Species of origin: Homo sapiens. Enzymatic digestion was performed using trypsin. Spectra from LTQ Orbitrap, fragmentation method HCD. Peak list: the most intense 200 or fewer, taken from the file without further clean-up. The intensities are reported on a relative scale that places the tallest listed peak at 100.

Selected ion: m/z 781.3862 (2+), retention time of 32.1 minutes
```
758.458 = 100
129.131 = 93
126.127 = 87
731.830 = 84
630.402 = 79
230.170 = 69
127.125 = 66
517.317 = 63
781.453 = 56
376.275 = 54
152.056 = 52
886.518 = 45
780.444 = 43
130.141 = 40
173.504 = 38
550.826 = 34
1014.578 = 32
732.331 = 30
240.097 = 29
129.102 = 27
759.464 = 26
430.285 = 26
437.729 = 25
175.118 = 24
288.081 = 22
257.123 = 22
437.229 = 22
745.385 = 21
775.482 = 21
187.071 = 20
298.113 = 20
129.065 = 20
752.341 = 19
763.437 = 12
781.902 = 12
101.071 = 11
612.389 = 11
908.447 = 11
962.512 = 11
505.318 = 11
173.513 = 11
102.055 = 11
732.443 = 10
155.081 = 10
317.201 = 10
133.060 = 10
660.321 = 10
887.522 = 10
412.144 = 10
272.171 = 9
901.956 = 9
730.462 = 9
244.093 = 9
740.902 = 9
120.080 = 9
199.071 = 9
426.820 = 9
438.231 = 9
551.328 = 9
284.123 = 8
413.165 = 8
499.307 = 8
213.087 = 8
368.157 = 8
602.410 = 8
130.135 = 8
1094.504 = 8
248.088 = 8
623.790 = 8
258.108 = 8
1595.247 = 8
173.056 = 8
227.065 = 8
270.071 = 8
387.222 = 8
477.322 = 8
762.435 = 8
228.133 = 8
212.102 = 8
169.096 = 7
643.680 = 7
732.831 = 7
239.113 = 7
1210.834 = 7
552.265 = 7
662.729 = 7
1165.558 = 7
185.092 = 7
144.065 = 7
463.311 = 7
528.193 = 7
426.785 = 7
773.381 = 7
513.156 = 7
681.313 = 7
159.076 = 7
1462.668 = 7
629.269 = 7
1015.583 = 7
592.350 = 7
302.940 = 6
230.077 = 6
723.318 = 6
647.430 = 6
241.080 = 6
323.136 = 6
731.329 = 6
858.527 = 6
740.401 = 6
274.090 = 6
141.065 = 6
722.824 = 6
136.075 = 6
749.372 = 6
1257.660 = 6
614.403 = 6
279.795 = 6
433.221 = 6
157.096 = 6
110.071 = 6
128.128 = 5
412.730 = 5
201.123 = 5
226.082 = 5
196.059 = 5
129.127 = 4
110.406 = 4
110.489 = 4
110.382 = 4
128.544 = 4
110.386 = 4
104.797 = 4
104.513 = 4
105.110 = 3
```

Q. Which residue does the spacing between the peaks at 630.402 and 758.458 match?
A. For a gap of 128.056, the match is glutamine (Q), with residue mass 128.059.

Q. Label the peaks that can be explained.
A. 133.060 is y1 | 248.088 is y2 | 317.201 is b1 | 430.285 is b2 | 517.317 is b3 | 630.402 is b4 | 758.458 is b5 | 886.518 is b6 | 1014.578 is b7 | 1257.660 is b9 | 230.077 is y2-H2O | 288.081 is y3-NH3 | 499.307 is b3-H2O | 612.389 is b4-H2O | 602.410 is a4 | 730.462 is a5 | 858.527 is a6 | 101.071 is imm Q | 230.170 is whole tag | 126.127 is tag reporter | 127.125 is tag reporter | 128.128 is tag reporter | 129.127 is tag reporter | 129.131 is tag reporter | 130.135 is tag reporter | 130.141 is tag reporter | 759.464 is b5 iso1 | 887.522 is b6 iso1 | 1015.583 is b7 iso1

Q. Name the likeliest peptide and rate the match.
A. (tmt)-SLSLQQQQDGDN
Conf.: very strong, 99%
Lower-ranked matches: n/a